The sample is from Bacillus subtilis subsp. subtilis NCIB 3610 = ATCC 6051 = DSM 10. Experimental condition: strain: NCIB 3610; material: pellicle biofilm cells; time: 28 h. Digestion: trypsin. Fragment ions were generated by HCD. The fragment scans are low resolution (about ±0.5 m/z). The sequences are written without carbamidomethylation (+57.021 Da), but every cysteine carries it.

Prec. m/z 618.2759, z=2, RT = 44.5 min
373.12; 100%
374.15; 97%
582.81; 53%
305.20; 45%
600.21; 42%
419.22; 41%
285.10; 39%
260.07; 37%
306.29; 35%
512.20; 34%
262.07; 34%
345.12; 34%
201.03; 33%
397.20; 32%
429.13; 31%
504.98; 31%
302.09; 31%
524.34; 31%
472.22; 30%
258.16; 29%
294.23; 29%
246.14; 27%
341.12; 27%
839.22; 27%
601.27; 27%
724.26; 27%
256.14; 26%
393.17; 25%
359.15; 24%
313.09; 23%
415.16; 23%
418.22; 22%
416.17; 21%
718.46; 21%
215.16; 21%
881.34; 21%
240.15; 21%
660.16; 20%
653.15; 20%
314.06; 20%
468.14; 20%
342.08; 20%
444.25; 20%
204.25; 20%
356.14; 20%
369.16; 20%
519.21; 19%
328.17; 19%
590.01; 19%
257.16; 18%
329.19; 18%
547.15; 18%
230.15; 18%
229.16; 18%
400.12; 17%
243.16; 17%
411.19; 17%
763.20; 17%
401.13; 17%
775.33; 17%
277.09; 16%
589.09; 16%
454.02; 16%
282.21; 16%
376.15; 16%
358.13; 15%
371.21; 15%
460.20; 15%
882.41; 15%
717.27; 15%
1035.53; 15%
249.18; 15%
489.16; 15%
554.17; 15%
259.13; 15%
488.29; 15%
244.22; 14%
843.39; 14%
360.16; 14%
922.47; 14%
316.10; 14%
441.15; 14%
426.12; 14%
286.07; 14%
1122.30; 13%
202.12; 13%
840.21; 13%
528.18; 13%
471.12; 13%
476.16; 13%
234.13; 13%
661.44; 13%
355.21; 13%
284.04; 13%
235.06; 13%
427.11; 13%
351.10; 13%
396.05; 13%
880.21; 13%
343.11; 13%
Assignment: (-17.03)-QVWDAEMVM(+15.99)K [probable, 85%]
Precursor mass error: +0.8 ppm
Protein match: Alanine dehydrogenase (ald, Q08352)
Residues: 63-72
Taxon: Bacillus subtilis
Neutral mass: 1234.537 Da
Order taken from the database: Q1-W3, M9-K10
Ions assigned:
294.23: y2
369.16: a3
393.17: y3
397.20: b3
512.20: b4
524.34: y4
653.15: y5
724.26: y6
839.22: y7
840.21: y7 iso1
843.39: b7